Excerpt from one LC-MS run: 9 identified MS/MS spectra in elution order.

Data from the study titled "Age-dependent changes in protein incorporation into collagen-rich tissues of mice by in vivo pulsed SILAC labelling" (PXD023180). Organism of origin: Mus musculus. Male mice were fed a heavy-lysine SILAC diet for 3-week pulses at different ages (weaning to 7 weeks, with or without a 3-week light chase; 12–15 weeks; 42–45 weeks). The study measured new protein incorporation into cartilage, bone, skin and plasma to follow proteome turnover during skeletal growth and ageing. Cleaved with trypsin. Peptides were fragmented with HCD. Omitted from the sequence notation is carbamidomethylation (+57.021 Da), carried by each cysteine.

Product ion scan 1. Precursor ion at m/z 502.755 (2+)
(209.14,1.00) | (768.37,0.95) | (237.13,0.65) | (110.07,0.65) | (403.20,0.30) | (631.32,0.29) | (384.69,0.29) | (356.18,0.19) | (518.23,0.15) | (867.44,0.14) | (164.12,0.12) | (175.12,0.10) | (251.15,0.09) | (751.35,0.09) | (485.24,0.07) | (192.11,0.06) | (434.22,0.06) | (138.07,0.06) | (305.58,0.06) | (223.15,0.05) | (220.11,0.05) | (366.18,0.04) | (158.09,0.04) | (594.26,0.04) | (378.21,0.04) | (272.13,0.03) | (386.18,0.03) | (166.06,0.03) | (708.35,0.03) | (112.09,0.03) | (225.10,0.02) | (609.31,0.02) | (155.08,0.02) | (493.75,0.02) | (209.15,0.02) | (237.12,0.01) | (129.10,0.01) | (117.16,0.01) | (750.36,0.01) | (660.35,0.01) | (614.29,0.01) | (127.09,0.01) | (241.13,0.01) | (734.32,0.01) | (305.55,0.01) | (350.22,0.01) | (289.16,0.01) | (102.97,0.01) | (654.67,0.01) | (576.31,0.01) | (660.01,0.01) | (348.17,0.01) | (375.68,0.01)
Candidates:
1) HVHLDNNR, almost certain, 99%
Monoisotopic mass: 1003.4948 Da | Explained intensity: 87% | Protein match: Chondroadherin (Chad, O55226) | Organism: Mus musculus | Measured neutral mass: 1003.495 Da
Fragment assignments:
y1 175.12
y2 289.16
y3 403.20
y4 518.23
y5 631.32
y6 768.37
y6++ 384.69
y7 867.44
y7++ 434.22
b2 237.13
y1-NH3 158.09
y2-NH3 272.13
y3-NH3 386.18
y5-NH3 614.29
y6-H2O 750.36
y6-NH3 751.35
y6-H2O++ 375.68
b3-H2O 356.18
a2 209.14
parent-H2O++ 493.75
int(HL-CO) 223.15
int(HL) 251.15
int(VHL) 350.22
int(HLD) 366.18
imm H 110.07
imm R-NH3 112.09

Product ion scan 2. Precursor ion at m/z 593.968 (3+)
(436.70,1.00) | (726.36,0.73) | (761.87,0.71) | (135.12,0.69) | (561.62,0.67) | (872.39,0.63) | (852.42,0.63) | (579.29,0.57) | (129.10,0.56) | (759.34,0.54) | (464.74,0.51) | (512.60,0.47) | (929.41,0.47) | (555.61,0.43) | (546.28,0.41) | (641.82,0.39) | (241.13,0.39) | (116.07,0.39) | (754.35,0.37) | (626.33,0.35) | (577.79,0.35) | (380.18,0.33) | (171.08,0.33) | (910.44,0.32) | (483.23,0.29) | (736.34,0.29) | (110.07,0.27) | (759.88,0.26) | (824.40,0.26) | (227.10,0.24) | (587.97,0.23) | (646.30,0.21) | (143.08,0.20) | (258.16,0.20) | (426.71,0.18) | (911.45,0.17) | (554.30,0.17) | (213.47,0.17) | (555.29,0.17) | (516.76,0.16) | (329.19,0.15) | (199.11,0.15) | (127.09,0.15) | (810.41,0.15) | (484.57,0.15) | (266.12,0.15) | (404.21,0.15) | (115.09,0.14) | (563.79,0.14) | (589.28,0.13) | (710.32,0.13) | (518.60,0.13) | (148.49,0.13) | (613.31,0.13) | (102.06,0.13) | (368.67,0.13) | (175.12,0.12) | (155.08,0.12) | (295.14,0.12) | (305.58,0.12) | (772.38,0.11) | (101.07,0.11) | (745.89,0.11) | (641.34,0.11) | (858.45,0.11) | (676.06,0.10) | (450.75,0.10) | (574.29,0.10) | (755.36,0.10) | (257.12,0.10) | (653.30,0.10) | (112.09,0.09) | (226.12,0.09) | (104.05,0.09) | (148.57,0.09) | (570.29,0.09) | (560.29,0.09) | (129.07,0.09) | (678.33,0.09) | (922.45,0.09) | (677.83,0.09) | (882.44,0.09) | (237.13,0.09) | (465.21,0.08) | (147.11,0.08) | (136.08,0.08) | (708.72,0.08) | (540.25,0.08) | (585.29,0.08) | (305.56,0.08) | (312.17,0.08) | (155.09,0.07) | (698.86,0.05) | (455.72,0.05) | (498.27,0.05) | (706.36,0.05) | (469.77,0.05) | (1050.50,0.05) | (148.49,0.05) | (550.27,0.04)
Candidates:
1) TRAPQSMRPEAGPREP, almost certain, 99%
Monoisotopic mass: 1778.8846 Da | Explained intensity: 37% | Protein match: von Willebrand factor A domain-containing protein 1 (Vwa1, Q8R2Z5) | Organism: Mus musculus | Measured neutral mass: 1778.882 Da
Fragment assignments:
y1 116.07
y4 498.27
y5 555.29
y6 626.33
y7 755.36
y8 852.42
y8++ 426.71
y10++ 570.29
y12++ 677.83
y13++ 726.36
y13+++ 484.57
y14++ 761.87
y15+++ 560.29
b2 258.16
b3 329.19
b5 554.30
b6 641.34
b7 772.38
b8++ 464.74
b10++ 577.79
b11++ 613.31
b12++ 641.82
y2-H2O 227.10
b2-NH3 241.13
b3-NH3 312.17
b8-NH3 911.45
b14-NH3++ 759.88
b15-NH3++ 824.40
parent-H2O+++ 587.97
int(AGP) 226.12
imm Q 101.07
imm E 102.06
imm M 104.05
imm R-NH3 112.09
y12++ isotope 678.33

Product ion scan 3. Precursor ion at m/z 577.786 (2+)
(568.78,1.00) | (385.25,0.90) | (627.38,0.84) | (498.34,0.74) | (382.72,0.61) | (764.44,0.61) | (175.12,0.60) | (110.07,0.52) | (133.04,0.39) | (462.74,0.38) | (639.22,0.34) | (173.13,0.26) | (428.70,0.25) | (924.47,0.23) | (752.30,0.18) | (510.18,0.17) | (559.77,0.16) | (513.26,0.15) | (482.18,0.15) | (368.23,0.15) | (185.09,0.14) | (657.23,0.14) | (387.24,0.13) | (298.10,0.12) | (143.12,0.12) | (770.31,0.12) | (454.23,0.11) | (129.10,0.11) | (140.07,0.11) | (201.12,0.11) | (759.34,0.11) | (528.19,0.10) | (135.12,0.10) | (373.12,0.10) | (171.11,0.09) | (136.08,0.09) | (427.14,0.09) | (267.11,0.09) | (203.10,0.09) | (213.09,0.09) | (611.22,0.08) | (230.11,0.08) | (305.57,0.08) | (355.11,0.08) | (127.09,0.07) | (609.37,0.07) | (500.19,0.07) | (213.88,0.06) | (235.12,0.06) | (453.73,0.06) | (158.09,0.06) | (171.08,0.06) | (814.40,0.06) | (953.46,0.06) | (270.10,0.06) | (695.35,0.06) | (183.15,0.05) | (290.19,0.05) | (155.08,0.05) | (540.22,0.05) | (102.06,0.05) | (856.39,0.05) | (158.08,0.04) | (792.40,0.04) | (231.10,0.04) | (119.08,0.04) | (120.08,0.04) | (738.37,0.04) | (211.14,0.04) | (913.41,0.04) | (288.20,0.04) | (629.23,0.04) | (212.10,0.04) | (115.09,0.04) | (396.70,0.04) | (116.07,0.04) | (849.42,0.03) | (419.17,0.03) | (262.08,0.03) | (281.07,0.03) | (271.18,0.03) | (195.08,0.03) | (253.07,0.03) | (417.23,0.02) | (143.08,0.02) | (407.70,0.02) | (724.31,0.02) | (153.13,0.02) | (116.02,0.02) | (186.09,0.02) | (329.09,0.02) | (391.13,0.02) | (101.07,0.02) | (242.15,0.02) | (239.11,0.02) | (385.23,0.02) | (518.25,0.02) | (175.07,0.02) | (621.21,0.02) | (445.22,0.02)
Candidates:
1) ETCHELPIR, almost certain, 99%
Monoisotopic mass: 1153.5550 Da | Explained intensity: 72% | Protein match: Collagen alpha-1(IX) chain (Col9a1, Q05722) | Organism: Mus musculus | Measured neutral mass: 1153.557 Da
Fragment assignments:
y1 175.12
y2 288.20
y3 385.25
y4 498.34
y5 627.38
y6 764.44
y6++ 382.72
y7 924.47
y7++ 462.74
y8++ 513.26
b2 231.10
b3 391.13
b4 528.19
b5 657.23
b6 770.31
y1-NH3 158.09
y2-NH3 271.18
y3-NH3 368.23
y5-H2O 609.37
y7-H2O++ 453.73
y7-NH3++ 454.23
b2-H2O 213.09
b3-H2O 373.12
b4-H2O 510.18
b5-H2O 639.22
b6-H2O 752.30
a1 102.06
a2 203.10
a4 500.19
a5 629.23
parent-H2O++ 568.78
int(LP-CO) 183.15
int(LP) 211.14
int(HE-CO) 239.11
int(TC) 262.08
int(HE) 267.11
int(CH-CO) 270.10
int(CH) 298.10
int(CHE) 427.14
int(CHEL) 540.22
imm H 110.07
imm C(cam) 133.04

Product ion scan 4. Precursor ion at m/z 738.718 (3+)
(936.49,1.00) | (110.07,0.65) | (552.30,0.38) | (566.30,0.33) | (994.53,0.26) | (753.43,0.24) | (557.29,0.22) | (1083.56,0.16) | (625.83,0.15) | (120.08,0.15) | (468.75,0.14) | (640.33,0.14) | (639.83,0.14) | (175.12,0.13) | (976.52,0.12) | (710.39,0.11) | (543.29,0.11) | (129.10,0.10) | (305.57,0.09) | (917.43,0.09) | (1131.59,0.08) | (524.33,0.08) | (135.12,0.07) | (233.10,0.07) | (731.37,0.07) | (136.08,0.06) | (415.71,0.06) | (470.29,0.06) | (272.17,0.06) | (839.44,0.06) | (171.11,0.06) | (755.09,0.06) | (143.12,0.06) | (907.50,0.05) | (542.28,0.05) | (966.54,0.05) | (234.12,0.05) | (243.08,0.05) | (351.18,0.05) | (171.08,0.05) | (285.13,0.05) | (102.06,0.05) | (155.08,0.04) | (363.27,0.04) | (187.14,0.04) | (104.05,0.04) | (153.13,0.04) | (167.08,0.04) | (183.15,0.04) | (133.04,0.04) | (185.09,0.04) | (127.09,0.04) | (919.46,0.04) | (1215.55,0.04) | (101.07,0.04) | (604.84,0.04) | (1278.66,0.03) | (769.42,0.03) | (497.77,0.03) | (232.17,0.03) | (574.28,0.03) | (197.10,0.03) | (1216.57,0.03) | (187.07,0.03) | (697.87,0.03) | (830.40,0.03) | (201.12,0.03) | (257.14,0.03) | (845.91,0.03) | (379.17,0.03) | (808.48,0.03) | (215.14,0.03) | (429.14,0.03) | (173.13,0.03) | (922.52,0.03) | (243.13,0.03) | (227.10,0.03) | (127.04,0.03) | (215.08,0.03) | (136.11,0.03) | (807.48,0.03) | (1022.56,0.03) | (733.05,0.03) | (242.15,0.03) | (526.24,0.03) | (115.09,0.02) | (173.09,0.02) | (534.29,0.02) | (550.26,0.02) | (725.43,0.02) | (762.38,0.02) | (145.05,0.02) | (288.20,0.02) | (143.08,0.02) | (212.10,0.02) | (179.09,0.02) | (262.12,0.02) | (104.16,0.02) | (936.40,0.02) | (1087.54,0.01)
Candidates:
1) VTLRGPEPGSHFPEGEHVIR, almost certain, 99%
Monoisotopic mass: 2213.1341 Da | Explained intensity: 63% | Protein match: Sushi repeat-containing protein SRPX2 (Srpx2, Q8R054) | Organism: Mus musculus | Measured neutral mass: 2213.132 Da
Fragment assignments:
y1 175.12
y2 288.20
y4 524.33
y6 710.39
y7 839.44
y8 936.49
y8++ 468.75
y9 1083.56
y9++ 542.28
y13++ 731.37
b2 201.12
b7 753.43
b9 907.50
b10 994.53
b10++ 497.77
b11 1131.59
b11++ 566.30
b12 1278.66
b12++ 639.83
b16++ 845.91
y8-NH3 919.46
b10-H2O 976.52
b11-H2O++ 557.29
a2 173.13
a7 725.43
a10 966.54
parent-NH3+++ 733.05
int(GP-CO) 127.09
int(GP) 155.08
int(EG) 187.07
int(TL-CO) 187.14
int(TL) 215.14
int(PE) 227.10
int(HF-CO) 257.14
int(HF) 285.13
int(PGSH) 379.17
int(PGSHF) 526.24
imm E 102.06
imm H 110.07
imm F 120.08
b12++ isotope 640.33

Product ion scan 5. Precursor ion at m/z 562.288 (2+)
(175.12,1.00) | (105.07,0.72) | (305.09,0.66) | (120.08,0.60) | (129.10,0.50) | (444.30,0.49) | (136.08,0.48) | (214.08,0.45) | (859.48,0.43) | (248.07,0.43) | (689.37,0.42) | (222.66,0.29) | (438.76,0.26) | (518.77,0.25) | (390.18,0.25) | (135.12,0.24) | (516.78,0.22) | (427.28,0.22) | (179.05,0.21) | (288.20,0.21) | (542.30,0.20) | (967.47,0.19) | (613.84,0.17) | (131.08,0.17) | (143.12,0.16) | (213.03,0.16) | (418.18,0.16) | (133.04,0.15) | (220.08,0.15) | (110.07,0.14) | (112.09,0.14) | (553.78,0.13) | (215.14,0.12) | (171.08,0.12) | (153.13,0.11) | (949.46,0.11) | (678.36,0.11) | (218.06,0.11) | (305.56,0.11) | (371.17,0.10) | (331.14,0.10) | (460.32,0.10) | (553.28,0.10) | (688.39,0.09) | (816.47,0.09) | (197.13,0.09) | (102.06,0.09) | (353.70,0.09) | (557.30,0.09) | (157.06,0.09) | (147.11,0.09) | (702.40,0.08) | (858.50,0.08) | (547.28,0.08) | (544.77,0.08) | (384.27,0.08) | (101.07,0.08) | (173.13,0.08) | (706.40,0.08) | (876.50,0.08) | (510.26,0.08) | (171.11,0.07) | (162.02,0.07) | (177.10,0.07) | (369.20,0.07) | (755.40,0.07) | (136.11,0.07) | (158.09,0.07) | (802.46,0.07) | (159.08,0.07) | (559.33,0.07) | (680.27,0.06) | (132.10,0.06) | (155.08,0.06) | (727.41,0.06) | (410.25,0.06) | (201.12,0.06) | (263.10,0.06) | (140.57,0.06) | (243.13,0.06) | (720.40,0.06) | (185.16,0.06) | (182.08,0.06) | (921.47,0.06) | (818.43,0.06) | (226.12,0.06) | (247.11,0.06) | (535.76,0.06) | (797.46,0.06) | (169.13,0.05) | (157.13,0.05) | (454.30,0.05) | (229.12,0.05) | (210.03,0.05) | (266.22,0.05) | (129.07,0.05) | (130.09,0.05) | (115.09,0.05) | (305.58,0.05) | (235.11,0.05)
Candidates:
1) SCGLFDLRR, almost certain, 99%
Monoisotopic mass: 1122.5604 Da | Explained intensity: 49% | Measured neutral mass: 1122.561 Da
Fragment assignments:
y1 175.12
y3 444.30
y4 559.33
y5 706.40
y5++ 353.70
y6++ 410.25
y7 876.50
y7++ 438.76
y8++ 518.77
b2 248.07
b3 305.09
b4 418.18
b6 680.27
b8 949.46
y1-NH3 158.09
y3-NH3 427.28
y4-NH3 542.30
y5-H2O 688.39
y5-NH3 689.37
y6-NH3 802.46
y7-NH3 859.48
y8-NH3++ 510.26
a2 220.08
a4 390.18
parent-H2O++ 553.28
parent-NH3++ 553.78
int(GL-CO) 143.12
int(GL) 171.11
int(DL-CO) 201.12
int(CG) 218.06
int(DL) 229.12
int(FD-CO) 235.11
int(FD) 263.10
int(CGL) 331.14
imm R-NH3 112.09
imm F 120.08
imm C(cam) 133.04

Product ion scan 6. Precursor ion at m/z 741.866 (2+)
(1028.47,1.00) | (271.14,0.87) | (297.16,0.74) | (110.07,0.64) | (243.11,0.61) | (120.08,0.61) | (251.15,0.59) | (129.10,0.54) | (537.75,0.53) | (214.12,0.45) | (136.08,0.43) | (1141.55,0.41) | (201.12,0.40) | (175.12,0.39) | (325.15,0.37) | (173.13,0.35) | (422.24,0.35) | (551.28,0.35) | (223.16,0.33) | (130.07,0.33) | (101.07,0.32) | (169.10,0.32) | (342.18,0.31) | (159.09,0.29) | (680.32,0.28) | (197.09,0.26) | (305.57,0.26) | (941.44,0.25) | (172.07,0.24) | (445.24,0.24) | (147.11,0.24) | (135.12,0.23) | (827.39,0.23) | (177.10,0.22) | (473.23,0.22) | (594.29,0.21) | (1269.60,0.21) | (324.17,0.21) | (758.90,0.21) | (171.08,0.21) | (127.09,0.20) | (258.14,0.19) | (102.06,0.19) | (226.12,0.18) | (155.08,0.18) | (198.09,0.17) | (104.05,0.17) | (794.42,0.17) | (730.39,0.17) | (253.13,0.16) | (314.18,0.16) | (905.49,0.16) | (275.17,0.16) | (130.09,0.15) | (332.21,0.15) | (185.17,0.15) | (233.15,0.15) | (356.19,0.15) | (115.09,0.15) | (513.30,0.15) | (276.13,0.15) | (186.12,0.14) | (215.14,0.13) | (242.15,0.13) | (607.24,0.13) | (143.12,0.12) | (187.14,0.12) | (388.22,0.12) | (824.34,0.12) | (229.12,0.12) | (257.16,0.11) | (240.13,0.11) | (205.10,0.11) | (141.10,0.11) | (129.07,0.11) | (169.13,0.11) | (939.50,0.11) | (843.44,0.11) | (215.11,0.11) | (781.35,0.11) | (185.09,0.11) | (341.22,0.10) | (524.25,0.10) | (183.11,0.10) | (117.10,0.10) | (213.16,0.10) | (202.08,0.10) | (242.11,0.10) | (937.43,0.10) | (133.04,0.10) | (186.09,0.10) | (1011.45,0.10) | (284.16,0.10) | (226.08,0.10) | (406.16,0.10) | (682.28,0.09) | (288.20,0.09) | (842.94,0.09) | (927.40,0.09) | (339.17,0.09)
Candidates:
1) VNGAISNFEEFQK, almost certain, 99%
Monoisotopic mass: 1481.7151 Da | Explained intensity: 42% | Protein match: Phosphate-regulating neutral endopeptidase PHEX (Phex, P70669) | Organism: Mus musculus | Measured neutral mass: 1481.717 Da
Fragment assignments:
y1 147.11
y2 275.17
y3 422.24
y4 551.28
y5 680.32
y6 827.39
y7 941.44
y8 1028.47
y9 1141.55
y11 1269.60
b2 214.12
b3 271.14
b4 342.18
y1-H2O 129.10
y1-NH3 130.09
y2-H2O 257.16
y2-NH3 258.14
y8-NH3 1011.45
b2-NH3 197.09
b3-H2O 253.13
b4-H2O 324.17
b4-NH3 325.15
a2 186.12
a4 314.18
int(GAI) 242.15
int(NGA) 243.11
int(NGAI) 356.19
int(FEE) 406.16
imm Q 101.07
imm E 102.06
imm F 120.08

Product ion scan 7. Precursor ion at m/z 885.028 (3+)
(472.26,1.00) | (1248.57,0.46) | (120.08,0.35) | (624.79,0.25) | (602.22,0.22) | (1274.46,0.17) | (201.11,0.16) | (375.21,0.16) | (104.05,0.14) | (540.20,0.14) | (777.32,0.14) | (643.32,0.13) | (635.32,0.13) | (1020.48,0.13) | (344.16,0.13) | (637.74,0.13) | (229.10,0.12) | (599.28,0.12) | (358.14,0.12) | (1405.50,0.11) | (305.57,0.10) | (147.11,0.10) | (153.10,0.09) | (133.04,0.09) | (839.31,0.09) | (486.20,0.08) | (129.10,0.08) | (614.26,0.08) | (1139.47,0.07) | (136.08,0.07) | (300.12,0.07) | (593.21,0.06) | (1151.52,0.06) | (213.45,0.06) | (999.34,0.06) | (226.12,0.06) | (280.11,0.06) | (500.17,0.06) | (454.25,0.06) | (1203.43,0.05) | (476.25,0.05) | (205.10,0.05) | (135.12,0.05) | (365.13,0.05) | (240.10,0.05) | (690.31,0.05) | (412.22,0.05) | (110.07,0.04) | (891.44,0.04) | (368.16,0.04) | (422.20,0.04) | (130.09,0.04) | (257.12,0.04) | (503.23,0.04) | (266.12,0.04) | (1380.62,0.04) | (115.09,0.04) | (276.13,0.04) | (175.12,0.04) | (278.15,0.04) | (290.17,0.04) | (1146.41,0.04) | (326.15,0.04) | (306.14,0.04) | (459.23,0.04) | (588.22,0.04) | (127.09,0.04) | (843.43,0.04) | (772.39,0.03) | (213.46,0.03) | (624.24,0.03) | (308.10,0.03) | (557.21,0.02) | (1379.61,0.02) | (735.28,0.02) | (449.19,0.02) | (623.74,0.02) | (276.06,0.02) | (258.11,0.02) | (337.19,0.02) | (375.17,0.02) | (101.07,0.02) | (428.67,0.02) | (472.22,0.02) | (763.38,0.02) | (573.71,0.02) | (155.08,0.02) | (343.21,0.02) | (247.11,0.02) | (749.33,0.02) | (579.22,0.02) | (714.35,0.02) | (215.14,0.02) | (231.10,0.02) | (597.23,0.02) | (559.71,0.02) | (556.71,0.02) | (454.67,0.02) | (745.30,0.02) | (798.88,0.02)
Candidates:
1) AGHCNPSDCFGAMPMEQQYPPMK, almost certain, 99%
Monoisotopic mass: 2652.0688 Da | Explained intensity: 75% | Protein match: Collagen alpha-1(XVI) chain (Col16a1, Q8BLX7) | Organism: Mus musculus | Measured neutral mass: 2652.062 Da
Fragment assignments:
y1 147.11
y2 278.15
y3 375.21
y4 472.26
y5 635.32
y6 763.38
y7 891.44
y8 1020.48
y9 1151.52
y10 1248.57
y10++ 624.79
y11 1379.61
y11++ 690.31
b3 266.12
b5 540.20
b8 839.31
b9 999.34
b9++ 500.17
b10 1146.41
b10++ 573.71
b11 1203.43
b11++ 602.22
b12 1274.46
b12++ 637.74
b13 1405.50
y1-H2O 129.10
y1-NH3 130.09
y4-H2O 454.25
b11-H2O++ 593.21
a2 101.07
int(MP-CO) 201.11
int(FG) 205.10
int(MP) 229.10
int(EQ-H2O) 240.10
int(QQ) 257.12
int(EQ) 258.11
int(DC) 276.06
int(FGA) 276.13
int(CF-CO) 280.11
int(PSD) 300.12
int(CF) 308.10
int(PPM) 326.15
int(PME) 358.14
int(CFG) 365.13
int(PMEQ) 486.20
int(PMEQQ) 614.26
int(PMEQQY) 777.32
imm M 104.05
imm H 110.07
imm F 120.08
imm C(cam) 133.04
imm Y 136.08

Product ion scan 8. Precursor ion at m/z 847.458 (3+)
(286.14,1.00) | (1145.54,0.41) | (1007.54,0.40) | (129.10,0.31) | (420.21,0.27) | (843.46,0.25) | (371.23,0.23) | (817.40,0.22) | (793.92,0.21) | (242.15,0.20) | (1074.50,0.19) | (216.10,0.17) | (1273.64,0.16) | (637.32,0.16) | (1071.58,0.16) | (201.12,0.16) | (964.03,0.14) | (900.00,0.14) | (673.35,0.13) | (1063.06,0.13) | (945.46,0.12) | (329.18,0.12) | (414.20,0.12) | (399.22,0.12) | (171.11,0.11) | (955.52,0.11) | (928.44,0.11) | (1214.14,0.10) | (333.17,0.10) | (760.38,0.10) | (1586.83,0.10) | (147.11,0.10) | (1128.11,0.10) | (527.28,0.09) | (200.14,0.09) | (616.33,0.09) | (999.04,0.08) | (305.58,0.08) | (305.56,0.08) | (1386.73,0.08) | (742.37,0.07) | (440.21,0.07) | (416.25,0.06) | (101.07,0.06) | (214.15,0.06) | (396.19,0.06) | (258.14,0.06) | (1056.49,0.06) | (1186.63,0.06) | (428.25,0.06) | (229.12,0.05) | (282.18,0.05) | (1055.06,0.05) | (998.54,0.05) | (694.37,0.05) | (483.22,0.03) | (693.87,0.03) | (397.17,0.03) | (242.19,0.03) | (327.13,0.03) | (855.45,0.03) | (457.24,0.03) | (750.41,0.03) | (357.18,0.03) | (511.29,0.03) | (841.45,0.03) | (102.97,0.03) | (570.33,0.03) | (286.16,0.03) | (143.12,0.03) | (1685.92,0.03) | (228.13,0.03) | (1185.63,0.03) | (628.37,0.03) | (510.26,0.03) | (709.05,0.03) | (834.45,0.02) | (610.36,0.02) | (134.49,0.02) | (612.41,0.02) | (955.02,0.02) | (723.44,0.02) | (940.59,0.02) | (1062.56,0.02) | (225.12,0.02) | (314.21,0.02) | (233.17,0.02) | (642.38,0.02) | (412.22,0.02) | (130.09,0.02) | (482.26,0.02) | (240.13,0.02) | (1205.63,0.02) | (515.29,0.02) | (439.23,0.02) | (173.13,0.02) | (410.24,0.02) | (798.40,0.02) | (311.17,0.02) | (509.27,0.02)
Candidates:
1) IGDLQSQIVSLLKAEQGSGPVSGEK, almost certain, 99%
Monoisotopic mass: 2539.3493 Da | Explained intensity: 88% | Protein match: Collagen alpha-3(VI) chain (Col6a3, E9PWQ3) | Organism: Mus musculus | Measured neutral mass: 2539.352 Da
Fragment assignments:
y1 147.11
y3 333.17
y4 420.21
y6 616.33
y7 673.35
y8 760.38
y9 817.40
y10 945.46
y11 1074.50
y12 1145.54
y13 1273.64
y13++ 637.32
y14 1386.73
y14++ 693.87
y15++ 750.41
y16 1586.83
y16++ 793.92
y17 1685.92
y17++ 843.46
y18++ 900.00
y19++ 964.03
y20++ 1007.54
y21++ 1071.58
y22++ 1128.11
y23++ 1185.63
y24++ 1214.14
b2 171.11
b3 286.14
b4 399.22
b5 527.28
b7 742.37
b8 855.45
y1-H2O 129.10
y1-NH3 130.09
y10-NH3 928.44
y11-H2O 1056.49
y17-H2O++ 834.45
y19-H2O++ 955.02
y19-NH3++ 955.52
y20-H2O++ 998.54
y20-NH3++ 999.04
y21-H2O++ 1062.56
y21-NH3++ 1063.06
y24-NH3++ 1205.63
b5-H2O 509.27
b5-NH3 510.26
a2 143.12
a3 258.14
a4 371.23
parent-H2O+++ 841.45
int(SL-CO) 173.13
int(KA) 200.14
int(SL) 201.12
int(LQ-CO) 214.15
int(QS) 216.10
int(DL) 229.12
int(LQ) 242.15
int(LK) 242.19
int(LQS-H2O) 311.17
int(SLL) 314.21
int(LQS) 329.18
int(DLQ) 357.18
int(GDLQ) 414.20
int(SQIV) 428.25
int(LQSQ) 457.24
imm Q 101.07
y14++ isotope 694.37

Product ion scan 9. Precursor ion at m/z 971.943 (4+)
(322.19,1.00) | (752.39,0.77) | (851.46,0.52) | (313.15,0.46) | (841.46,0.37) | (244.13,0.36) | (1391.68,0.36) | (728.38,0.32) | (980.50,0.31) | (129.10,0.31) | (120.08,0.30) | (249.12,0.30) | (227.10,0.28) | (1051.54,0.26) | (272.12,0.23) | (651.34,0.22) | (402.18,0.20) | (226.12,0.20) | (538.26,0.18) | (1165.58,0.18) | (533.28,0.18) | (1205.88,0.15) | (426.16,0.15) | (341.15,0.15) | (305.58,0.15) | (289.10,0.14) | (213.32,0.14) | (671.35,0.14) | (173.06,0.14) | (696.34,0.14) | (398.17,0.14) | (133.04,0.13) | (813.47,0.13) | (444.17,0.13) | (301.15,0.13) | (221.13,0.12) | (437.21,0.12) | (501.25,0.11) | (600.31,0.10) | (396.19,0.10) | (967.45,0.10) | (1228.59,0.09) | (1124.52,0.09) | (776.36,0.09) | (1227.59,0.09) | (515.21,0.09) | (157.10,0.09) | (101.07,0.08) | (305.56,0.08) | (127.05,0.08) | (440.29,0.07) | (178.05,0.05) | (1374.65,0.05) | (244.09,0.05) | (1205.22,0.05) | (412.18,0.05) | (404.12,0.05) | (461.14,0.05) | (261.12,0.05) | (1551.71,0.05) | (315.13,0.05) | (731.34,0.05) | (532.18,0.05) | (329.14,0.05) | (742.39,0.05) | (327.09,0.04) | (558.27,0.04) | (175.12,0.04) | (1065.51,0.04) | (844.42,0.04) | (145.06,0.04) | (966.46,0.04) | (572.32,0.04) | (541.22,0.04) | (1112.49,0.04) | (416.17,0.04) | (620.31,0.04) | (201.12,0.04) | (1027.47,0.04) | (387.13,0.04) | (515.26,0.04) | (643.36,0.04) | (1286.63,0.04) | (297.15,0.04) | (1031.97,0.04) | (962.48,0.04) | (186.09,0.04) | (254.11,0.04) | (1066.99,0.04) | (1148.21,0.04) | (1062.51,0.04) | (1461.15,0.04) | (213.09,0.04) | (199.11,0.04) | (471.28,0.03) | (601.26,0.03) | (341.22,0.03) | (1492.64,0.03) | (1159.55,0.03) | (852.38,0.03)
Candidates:
1) DGVGDACQGDFDADKVIDKIDVCPENAEVTLTDFR, almost certain, 99%
Monoisotopic mass: 3883.7517 Da | Explained intensity: 61% | Measured neutral mass: 3883.743 Da
Fragment assignments:
y1 175.12
y2 322.19
y3 437.21
y4 538.26
y5 651.34
y6 752.39
y7 851.46
y8 980.50
y9 1051.54
y10 1165.58
y12 1391.68
y12++ 696.34
y13 1551.71
y13++ 776.36
y32+++ 1205.22
b2 173.06
b3 272.12
b4 329.14
b5 444.17
b6 515.21
y4-NH3++ 261.12
y8-H2O 962.48
y12-NH3 1374.65
b3-H2O 254.11
b5-H2O 426.16
a2 145.06
a3 244.13
a4 301.15
parent-H2O++++ 967.45
int(GV-CO) 129.10
int(GV) 157.10
int(QG) 186.09
int(PE-CO) 199.11
int(VT) 201.12
int(PE) 227.10
int(EN) 244.09
int(CQ) 289.10
int(ENA) 315.13
int(PEN) 341.15
int(CPE) 387.13
int(GDAC) 404.12
int(PENA) 412.18
int(CQGD) 461.14
int(PENAE) 541.22
imm Q 101.07
imm F 120.08
imm C(cam) 133.04